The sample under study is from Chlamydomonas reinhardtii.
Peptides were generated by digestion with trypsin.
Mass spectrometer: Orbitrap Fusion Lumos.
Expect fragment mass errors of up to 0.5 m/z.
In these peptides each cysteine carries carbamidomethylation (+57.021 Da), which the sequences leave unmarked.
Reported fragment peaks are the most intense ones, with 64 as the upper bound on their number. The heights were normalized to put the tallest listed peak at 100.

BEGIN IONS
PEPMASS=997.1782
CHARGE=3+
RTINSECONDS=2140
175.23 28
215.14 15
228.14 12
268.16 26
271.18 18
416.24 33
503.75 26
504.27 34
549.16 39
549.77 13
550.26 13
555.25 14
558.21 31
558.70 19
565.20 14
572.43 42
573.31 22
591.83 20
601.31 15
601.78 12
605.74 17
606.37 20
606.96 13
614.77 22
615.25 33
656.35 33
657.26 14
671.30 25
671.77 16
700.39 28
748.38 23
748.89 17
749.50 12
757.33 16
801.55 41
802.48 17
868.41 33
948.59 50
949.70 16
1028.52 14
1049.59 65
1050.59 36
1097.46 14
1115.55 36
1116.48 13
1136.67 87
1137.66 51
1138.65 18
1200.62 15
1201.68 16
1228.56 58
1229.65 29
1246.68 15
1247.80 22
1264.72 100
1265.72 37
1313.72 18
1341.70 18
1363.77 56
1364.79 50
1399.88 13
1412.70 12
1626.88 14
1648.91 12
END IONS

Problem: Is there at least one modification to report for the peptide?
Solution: Modifications to report: none.

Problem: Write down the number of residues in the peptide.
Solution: It contains 27 residues.

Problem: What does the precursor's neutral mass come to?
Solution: A neutral mass of 2988.513 Da follows from (m/z − 1.00728) × 3.

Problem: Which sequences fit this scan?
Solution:
* NGVDRNPDCSLLATLVQSTFTQGVQLR (0.99)

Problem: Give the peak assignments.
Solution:
- 175.23: y1
- 271.18: b3
- 416.24: y3
- 558.21: b10++
- 572.43: y5
- 615.25: b11++
- 656.35: b6
- 657.26: b6 M+1
- 671.30: b12++
- 700.39: y6
- 748.38: b14-H2O++
- 757.33: b14++
- 801.55: y7
- 802.48: y7 M+1
- 868.41: b8
- 948.59: y8
- 949.70: y8 M+1
- 1028.52: b9
- 1049.59: y9
- 1050.59: y9 M+1
- 1097.46: b10-H2O
- 1115.55: b10
- 1116.48: b10 M+1
- 1136.67: y10
- 1137.66: y10 M+1
- 1200.62: a11 or b22-H2O++
- 1228.56: b11
- 1229.65: b11 M+1
- 1246.68: y11-H2O
- 1264.72: y11
- 1265.72: y11 M+1
- 1341.70: b12
- 1363.77: y12
- 1364.79: y12 M+1
- 1412.70: b13
- 1626.88: b15
- 1648.91: y15

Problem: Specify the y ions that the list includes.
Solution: y1, y3, y5, y6, y7, y8, y9, y10, y11, y12 and y15.

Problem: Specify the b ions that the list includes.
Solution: b3, b6, b8, b9, b10, b11, b12, b13, b14 and b15.